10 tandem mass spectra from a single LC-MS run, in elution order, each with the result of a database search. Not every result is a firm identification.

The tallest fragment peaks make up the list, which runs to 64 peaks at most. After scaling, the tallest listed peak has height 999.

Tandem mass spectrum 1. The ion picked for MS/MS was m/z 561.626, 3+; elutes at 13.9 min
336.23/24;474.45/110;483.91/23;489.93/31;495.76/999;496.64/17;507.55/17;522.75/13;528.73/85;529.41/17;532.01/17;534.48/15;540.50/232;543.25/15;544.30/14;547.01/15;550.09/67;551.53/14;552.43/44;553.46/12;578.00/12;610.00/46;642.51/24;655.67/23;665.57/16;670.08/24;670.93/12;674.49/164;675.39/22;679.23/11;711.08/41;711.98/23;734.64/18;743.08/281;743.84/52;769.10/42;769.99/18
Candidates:
* VVHEDNAAIRGM[Oxidation]INK (confidence 0.99)
PTMs: oxidation on M12
Molecular formula: C70H119N23O23S
Explained intensity: 65%
Neutral mass: 1681.856 Da
Fragment ions: b3 = 336.23; y9^2+ or y13^3+ = 495.76; y14^3+ = 528.73; y10^2+ = 552.43; y11^2+ = 610.00; y12^2+ = 674.49; y13^2+ = 743.08; b14^2+ = 769.10

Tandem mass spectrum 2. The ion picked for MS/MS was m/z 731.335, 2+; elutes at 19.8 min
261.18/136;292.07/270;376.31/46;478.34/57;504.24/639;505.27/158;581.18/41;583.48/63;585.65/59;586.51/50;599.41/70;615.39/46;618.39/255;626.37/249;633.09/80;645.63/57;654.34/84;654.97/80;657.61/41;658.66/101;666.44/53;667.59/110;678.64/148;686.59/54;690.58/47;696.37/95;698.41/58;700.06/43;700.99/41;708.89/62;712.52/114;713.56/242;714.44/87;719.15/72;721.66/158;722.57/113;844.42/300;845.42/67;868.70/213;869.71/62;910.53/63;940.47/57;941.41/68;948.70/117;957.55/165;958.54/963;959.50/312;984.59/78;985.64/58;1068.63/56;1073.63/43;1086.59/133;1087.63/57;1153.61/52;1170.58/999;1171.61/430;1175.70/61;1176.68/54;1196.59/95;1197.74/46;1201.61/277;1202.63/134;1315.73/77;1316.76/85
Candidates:
* [Delta:H(2)C(2)]-AGHPDPQDIEDNK (confidence 0.85)
PTMs: an acetaldehyde adduct on the N-terminus
Explained intensity: 62%
Neutral mass: 1460.655 Da
Fragment ions: y2 = 261.18; b3 = 292.07; y3 = 376.31; b5 = 504.24; y4 = 505.27; y5 = 618.39; y11^2+ = 654.34; b8 = 844.42; b8 iso1 = 845.42; y8-17 = 941.41; b9 = 957.55; y8 = 958.54; y8 iso1 = 959.50; b10-18 = 1068.63; y9 = 1073.63; b10 = 1086.59; b10 iso1 = 1087.63; y10-17 = 1153.61; y10 = 1170.58; y10 iso1 = 1171.61; b11 = 1201.61; b11 iso1 = 1202.63; b12 = 1315.73

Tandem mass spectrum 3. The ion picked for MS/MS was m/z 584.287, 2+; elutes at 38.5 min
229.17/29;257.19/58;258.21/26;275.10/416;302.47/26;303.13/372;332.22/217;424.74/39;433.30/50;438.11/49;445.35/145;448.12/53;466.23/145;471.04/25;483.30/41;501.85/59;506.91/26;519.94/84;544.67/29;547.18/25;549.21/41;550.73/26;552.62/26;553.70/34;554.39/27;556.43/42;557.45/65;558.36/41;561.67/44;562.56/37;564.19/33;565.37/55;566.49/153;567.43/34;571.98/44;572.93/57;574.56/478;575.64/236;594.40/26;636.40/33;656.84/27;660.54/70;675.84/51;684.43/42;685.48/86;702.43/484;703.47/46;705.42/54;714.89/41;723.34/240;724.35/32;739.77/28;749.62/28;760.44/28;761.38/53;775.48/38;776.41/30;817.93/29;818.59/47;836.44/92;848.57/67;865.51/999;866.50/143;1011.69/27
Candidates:
* [Delta:H(2)C(2)]-EFYQEIGQK (confidence 0.90)
PTMs: an acetaldehyde adduct on the N-terminus
Explained intensity: 59%
Neutral mass: 1166.559 Da
Fragment ions: y2-18 = 257.19; a2 or y2 = 275.10; b2 = 303.13; y3 = 332.22; y7^2+ = 433.30; y4 = 445.35; b3 = 466.23; y5-18 = 556.43; b4 = 594.40; y6-18 = 684.43; y6-17 = 685.48; y6 = 702.43; y6 iso1 = 703.47; b5-18 = 705.42; b5 = 723.34; b5 iso1 = 724.35; b6 = 836.44; y7 = 865.51; y7 iso1 = 866.50

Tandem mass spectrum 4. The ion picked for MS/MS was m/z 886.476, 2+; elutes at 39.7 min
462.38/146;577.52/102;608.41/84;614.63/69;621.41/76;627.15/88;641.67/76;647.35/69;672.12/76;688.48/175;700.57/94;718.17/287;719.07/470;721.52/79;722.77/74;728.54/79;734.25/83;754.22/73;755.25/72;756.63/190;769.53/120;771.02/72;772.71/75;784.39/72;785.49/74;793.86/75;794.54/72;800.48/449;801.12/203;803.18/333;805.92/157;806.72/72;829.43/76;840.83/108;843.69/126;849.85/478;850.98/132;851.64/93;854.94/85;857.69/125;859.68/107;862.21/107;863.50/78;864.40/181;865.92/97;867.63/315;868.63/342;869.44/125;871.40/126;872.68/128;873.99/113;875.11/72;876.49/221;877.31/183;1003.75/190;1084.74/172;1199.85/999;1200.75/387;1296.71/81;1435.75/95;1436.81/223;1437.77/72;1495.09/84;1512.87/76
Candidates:
* [Carbamidomethyl]-DTGNKPVSLDSVELIK (confidence 0.55)
* D[Carbamidomethyl]TGNKPVSLDSVELIK (confidence 0.20)
Neutral mass: 1770.937 Da
Fragment ions for the first candidate: y6 = 688.48; b13^2+ = 700.57; y13^2+ = 721.52; b7 = 769.53; y7-18 = 785.49; y15^2+ = 800.48; y9 = 1003.75; b10 = 1084.74; y11 = 1199.85; y11 iso1 = 1200.75; b14 = 1512.87

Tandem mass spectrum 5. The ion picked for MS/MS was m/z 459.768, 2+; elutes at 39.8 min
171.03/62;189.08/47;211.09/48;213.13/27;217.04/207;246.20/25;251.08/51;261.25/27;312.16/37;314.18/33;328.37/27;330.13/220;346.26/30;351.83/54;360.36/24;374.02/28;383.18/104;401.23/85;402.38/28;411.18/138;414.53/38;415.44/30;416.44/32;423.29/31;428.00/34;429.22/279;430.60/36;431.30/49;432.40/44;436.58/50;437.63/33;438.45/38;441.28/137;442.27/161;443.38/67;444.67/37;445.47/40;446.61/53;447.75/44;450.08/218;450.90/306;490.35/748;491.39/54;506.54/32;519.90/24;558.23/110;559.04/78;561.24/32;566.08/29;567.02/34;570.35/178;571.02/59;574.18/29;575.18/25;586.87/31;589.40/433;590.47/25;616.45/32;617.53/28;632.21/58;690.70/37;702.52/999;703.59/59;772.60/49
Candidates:
* TN[Deamidated]LVPFVK (confidence 0.98)
PTMs: deamidation on N2
Molecular formula: C44H71N9O12
Explained intensity: 59%
Neutral mass: 917.521 Da
Fragment ions: a2 = 189.08; b2 = 217.04; y2 = 246.20; b3-18 = 312.16; b3 = 330.13; a4 = 401.23; b4-18 = 411.18; b4 = 429.22; precursor-18^2+ = 450.90; y4 = 490.35; y4 iso1 = 491.39; y5 = 589.40; y5 iso1 = 590.47; y6 = 702.52; y6 iso1 = 703.59

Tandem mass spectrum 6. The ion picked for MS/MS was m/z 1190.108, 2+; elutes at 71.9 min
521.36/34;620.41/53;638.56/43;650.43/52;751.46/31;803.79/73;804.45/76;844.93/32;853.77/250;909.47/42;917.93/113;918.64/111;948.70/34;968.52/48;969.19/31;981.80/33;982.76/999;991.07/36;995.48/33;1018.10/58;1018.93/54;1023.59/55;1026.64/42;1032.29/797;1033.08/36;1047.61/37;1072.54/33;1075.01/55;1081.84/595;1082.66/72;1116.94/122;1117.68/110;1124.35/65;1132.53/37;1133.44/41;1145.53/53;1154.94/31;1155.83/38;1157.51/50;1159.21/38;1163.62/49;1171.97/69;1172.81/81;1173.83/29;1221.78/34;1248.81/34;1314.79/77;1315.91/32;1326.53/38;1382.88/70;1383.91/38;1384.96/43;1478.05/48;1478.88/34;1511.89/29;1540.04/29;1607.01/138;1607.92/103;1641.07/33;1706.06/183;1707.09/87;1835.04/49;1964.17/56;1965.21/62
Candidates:
* [Delta:H(2)C(2)]-LLANTVIEDYRYEVEEVVAQ (confidence 0.65)
Neutral mass: 2378.201 Da
Fragment ions: b5-18 = 521.36; b6-18 = 620.41; b6 = 638.56; b7 = 751.46; b14^2+ = 853.77; b15^2+ = 917.93; b16^2+ = 982.76; b17^2+ = 1032.29; y9-18 = 1047.61; b18^2+ = 1081.84; y10 = 1221.78; b11 = 1314.79; b11 iso1 = 1315.91; y11 = 1384.96; b12 = 1478.05; b12 iso1 = 1478.88; b13 = 1607.01; b13 iso1 = 1607.92; b14 = 1706.06; b14 iso1 = 1707.09; b15 = 1835.04; b16 = 1964.17; b16 iso1 = 1965.21

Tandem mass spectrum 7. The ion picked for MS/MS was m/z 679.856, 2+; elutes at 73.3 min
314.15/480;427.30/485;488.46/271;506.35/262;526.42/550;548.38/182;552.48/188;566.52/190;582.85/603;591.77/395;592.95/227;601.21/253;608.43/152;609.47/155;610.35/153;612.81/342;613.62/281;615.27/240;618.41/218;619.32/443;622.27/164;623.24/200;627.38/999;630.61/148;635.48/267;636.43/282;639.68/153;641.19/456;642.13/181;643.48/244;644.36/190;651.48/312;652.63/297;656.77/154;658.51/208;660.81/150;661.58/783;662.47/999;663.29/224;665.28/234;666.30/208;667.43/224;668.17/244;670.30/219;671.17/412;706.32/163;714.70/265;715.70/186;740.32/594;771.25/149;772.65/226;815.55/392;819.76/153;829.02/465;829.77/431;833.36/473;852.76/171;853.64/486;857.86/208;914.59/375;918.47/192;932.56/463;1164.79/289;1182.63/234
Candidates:
* [Delta:H(2)C(2)]-TGEIVDVIDTIAS (confidence 0.90)
PTMs: an acetaldehyde adduct on the N-terminus
Explained intensity: 29%
Neutral mass: 1357.697 Da
Fragment ions: b3 = 314.15; b4 = 427.30; y5 = 506.35; b5 = 526.42; y6 = 619.32; b6-18 = 623.24; b6 = 641.19; b6 iso1 = 642.13; precursor-18^2+ = 671.17; b7 = 740.32; y8 = 833.36; b8 = 853.64; y9 = 932.56; b11 = 1182.63

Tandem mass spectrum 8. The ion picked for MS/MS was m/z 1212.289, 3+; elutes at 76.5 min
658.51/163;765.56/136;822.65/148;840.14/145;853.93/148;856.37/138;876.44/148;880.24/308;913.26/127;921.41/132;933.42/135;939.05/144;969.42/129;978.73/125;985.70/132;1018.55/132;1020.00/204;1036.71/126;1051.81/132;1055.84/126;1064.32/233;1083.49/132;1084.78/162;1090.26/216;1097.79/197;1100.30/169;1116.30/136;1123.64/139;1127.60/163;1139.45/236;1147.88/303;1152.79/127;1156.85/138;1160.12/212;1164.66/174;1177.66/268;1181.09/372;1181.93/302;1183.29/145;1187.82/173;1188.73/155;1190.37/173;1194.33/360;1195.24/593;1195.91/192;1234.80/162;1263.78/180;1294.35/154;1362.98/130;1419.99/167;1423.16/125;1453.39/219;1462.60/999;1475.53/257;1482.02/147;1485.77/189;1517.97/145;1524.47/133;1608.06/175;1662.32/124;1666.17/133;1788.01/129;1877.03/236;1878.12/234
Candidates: not identified
Neutral mass: 3633.845 Da

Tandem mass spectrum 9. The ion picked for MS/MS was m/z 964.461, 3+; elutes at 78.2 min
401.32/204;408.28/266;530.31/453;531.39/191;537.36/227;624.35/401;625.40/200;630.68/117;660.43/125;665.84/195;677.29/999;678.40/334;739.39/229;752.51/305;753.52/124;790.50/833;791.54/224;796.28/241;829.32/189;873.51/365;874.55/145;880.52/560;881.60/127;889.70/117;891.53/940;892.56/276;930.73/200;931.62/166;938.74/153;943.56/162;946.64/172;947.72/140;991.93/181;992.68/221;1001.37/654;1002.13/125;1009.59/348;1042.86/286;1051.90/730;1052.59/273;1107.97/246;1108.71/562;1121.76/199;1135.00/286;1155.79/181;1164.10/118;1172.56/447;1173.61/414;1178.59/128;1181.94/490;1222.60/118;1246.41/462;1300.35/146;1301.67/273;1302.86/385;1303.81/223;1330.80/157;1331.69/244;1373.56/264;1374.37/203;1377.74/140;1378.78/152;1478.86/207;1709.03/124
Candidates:
* [Delta:H(2)C(2)]-FNIEFITPVDGAFLEYEQQSENFK (confidence 0.90)
PTMs: an acetaldehyde adduct on the N-terminus
Explained intensity: 72%
Neutral mass: 2890.361 Da
Fragment ions: b3 = 401.32; y3 = 408.28; b4 = 530.31; b4 iso1 = 531.39; y4 = 537.36; y5 = 624.35; y5 iso1 = 625.40; b5-17 = 660.43; b12^2+ = 665.84; b5 = 677.29; b5 iso1 = 678.40; b13^2+ = 739.39; y6 = 752.51; y6 iso1 = 753.52; b6 = 790.50; b6 iso1 = 791.54; b14^2+ = 796.28; b7-18 = 873.51; y7 = 880.52; y7 iso1 = 881.60; b7 = 891.53; b7 iso1 = 892.56; y16-18^2+ = 943.56; y17^2+ = 1001.37; y8 = 1009.59; y18^2+ = 1051.90; y19^2+ = 1107.97; b19^2+ = 1135.00; y9 = 1172.56; y9 iso1 = 1173.61; y20^2+ = 1181.94; y21^2+ = 1246.41; y10 = 1301.67; y22^2+ = 1302.86; b12 = 1330.80; b23^2+ = 1373.56

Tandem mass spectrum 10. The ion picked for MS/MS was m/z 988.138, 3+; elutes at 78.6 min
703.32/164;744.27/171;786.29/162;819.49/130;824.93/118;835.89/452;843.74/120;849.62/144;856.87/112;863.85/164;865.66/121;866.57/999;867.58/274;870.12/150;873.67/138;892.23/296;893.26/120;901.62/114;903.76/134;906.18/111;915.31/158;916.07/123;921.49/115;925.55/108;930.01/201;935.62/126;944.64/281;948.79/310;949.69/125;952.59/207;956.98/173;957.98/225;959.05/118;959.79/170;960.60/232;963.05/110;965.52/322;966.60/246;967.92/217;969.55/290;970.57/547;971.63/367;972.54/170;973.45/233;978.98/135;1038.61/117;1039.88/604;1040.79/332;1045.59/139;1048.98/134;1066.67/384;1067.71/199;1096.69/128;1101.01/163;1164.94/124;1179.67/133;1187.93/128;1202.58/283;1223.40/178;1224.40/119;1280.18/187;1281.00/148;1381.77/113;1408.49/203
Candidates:
* FNFSDDSAETN[Deamidated]VNEVLITVYDALQEK (confidence 0.45)
* FN[Deamidated]FSDDSAETNVNEVLITVYDALQEK (confidence 0.20)
* FNFSDDSAETNVN[Deamidated]EVLITVYDALQEK (confidence 0.20)
Neutral mass: 2961.392 Da
Fragment ions for the first candidate: y6 = 703.32; b15^2+ = 835.89; y7 = 866.57; b17^2+ = 948.79; y8 = 965.52; y8 iso1 = 966.60; y18^2+ or b19-18^2+ = 1039.88; b19^2+ = 1048.98; y9 = 1066.67; y9 iso1 = 1067.71; y10 = 1179.67; b23^2+ = 1280.18; y25^2+ = 1408.49

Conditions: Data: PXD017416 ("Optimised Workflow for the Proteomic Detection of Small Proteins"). The sample was prepared from Bacillus subtilis subsp. subtilis str. 168. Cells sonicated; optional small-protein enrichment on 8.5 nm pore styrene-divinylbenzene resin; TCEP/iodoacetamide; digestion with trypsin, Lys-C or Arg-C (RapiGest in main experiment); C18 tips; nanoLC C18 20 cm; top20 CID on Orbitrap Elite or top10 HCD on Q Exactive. Sample conditions: strain: 168 trp+; material: cells (intracellular proteins); extract: Lys-C digest; method: LTQ Orbitrap Elite, CID. Enzyme used for proteolysis: trypsin. Spectra were acquired by CID fragmentation. Fragments were measured at unit resolution, so match them within 0.5 m/z.